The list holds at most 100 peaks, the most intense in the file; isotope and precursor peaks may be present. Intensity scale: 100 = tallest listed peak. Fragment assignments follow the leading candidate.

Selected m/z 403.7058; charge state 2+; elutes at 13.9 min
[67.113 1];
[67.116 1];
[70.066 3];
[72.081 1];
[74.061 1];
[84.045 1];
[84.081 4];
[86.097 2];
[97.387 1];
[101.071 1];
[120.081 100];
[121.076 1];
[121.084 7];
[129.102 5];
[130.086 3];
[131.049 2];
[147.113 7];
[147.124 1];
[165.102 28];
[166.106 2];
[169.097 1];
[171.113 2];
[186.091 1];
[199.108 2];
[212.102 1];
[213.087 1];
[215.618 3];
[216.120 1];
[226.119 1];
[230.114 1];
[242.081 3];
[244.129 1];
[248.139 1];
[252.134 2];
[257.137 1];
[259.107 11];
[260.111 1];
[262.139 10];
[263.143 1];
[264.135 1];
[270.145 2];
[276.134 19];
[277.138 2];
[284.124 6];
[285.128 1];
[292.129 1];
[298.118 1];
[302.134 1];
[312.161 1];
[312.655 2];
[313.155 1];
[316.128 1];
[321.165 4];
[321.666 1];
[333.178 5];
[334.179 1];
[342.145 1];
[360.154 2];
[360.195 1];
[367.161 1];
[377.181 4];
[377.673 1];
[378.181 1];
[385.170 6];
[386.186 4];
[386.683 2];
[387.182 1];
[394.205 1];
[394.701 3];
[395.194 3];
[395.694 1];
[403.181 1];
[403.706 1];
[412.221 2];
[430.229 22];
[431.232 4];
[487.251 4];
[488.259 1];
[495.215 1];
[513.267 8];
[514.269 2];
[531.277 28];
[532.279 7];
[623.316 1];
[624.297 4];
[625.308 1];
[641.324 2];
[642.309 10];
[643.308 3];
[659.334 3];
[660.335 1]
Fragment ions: 147.113 (y1 +K) | 262.139 (y2 +D) | 333.178 (y3 +A) | 430.229 (y4 +P) | 215.618 (y4²⁺) | 531.277 (y5 +T) | 659.334 (y6 +Q) | 276.134 (b2 +FQ) | 377.181 (b3 +T) | 129.102 (y1-H2O) | 130.086 (y1-NH3) | 244.129 (y2-H2O) | 412.221 (y4-H2O) | 513.267 (y5-H2O) | 257.137 (y5-H2O²⁺) | 641.324 (y6-H2O) | 642.309 (y6-NH3) | 321.165 (y6-H2O²⁺) | 259.107 (b2-NH3) | 360.154 (b3-NH3) | 248.139 (a2) | 394.701 (prec-H2O²⁺) | 395.194 (prec-NH3²⁺) | 403.706 (prec²⁺) | 169.097 (internal PA) | 171.113 (internal TP-CO) | 199.108 (internal TP) | 212.102 (internal QT-H2O) | 230.114 (internal QT) | 252.134 (internal TPA-H2O) | 270.145 (internal TPA) | 284.124 (internal PAD) | 385.170 (internal TPAD) | 70.066 (P immonium) | 74.061 (T immonium) | 84.045 (Q-NH3 immonium) | 84.081 (K-NH3 immonium) | 101.071 (Q immonium) | 120.081 (F immonium) | 121.084 (F immonium 13C) | 216.120 (y4²⁺ 13C) | 260.111 (b2-NH3 13C) | 263.143 (y2 13C) | 277.138 (b2 13C) | 285.128 (internal PAD 13C) | 321.666 (y6-H2O²⁺ 13C) | 334.179 (y3 13C) | 378.181 (b3 13C) | 395.694 (prec-NH3²⁺ 13C) | 431.232 (y4 13C) | 514.269 (y5-H2O 13C) | 532.279 (y5 13C) | 643.308 (y6-NH3 13C) | 660.335 (y6 13C)
ID: FQTPADK
Match probability: 99%
PTMs: none; Formula: C36H55N9O12; Theoretical neutral mass: 805.3970 Da; Mass error: +0.0 ppm; Bonds covered: 6 of 6; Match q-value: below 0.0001; Protein match: 60S ribosomal protein L3 (NEZAVI_LOCUS2120, A0A9P0E530); Taxon: Nezara viridula; Observed mass: 805.397 Da; Residues whose order the peaks leave open: none

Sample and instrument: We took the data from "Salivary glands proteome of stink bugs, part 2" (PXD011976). The sample derives from Nezara viridula. Experimental condition: material: salivary glands; sex and stage: mature female; extract: soluble protein extract, trypsin digest. Digestion of the proteins employed trypsin. The measurements were made on Q Exactive Plus.